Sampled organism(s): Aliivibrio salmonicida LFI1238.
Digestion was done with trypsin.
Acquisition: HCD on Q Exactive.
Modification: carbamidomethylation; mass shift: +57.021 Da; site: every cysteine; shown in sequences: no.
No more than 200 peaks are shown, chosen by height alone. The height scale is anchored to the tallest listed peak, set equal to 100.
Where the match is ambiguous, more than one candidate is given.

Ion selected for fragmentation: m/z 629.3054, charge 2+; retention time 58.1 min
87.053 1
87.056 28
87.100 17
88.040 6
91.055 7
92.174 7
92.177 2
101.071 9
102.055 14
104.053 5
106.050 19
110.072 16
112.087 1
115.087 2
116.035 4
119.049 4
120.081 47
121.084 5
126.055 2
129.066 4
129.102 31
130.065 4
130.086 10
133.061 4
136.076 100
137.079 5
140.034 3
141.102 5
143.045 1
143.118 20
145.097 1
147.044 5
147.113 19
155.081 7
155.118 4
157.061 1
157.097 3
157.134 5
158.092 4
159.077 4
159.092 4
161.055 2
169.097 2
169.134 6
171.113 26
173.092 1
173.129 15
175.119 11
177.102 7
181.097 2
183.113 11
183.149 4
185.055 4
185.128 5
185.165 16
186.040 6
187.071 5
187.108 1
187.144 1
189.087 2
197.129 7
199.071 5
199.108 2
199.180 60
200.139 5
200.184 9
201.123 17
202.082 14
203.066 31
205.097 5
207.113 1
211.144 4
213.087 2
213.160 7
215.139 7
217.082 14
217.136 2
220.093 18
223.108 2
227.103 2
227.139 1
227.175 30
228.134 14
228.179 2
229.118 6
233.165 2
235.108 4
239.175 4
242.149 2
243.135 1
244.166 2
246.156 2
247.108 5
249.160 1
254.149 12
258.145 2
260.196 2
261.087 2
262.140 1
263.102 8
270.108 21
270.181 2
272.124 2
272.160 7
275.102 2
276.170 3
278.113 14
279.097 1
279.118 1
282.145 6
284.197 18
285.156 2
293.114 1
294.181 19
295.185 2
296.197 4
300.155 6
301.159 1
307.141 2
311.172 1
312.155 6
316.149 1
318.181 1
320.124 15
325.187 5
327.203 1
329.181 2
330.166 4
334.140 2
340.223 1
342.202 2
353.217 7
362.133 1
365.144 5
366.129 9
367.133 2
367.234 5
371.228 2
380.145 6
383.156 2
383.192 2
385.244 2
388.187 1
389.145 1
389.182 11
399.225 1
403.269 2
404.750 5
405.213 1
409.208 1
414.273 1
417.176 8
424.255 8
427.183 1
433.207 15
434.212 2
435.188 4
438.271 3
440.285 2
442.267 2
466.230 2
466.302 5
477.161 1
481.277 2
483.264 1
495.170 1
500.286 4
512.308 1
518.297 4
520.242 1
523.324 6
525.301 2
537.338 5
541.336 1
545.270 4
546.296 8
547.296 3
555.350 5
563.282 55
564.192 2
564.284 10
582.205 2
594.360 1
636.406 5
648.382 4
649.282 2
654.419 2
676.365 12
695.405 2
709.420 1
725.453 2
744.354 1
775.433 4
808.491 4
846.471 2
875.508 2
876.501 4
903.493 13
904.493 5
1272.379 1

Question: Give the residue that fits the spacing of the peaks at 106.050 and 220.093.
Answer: The match is asparagine (N): gap 114.043, residue mass 114.043.

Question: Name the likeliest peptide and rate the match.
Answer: LLGFDISEYNS
Confidence in the match: very strong
Close rivals: none

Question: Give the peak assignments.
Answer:
106.050 y1
220.093 y2
383.156 y3
227.175 b2
284.197 b3
546.296 b5
88.040 y1-H2O
202.082 y2-H2O
203.066 y2-NH3
365.144 y3-H2O
366.129 y3-NH3
495.170 y4-NH3
582.205 y5-NH3
199.180 a2
518.297 a5
312.155 internal ISE-H2O
316.149 internal DIS
318.181 internal LGF
320.124 internal GFD
330.166 internal ISE
362.133 internal SEY-H2O
380.145 internal SEY
433.207 internal LGFD
87.056 immonium N
102.055 immonium E
120.081 immonium F
136.076 immonium Y
121.084 immonium F M+1
137.079 immonium Y M+1
200.184 a2 M+1
228.179 b2 M+1
367.133 y3-NH3 M+1
434.212 internal LGFD M+1
547.296 b5 M+1

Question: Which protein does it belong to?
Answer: Catalase (catA, Q3LSM1), residues 473 to 483.

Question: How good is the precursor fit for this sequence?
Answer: The expected m/z is 629.3035, making the error +3.0 ppm.

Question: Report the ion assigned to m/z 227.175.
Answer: The peak at m/z 227.175 belongs to b2, i.e. the first 2 residues (LL), charge 1+.

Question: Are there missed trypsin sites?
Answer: No site was missed.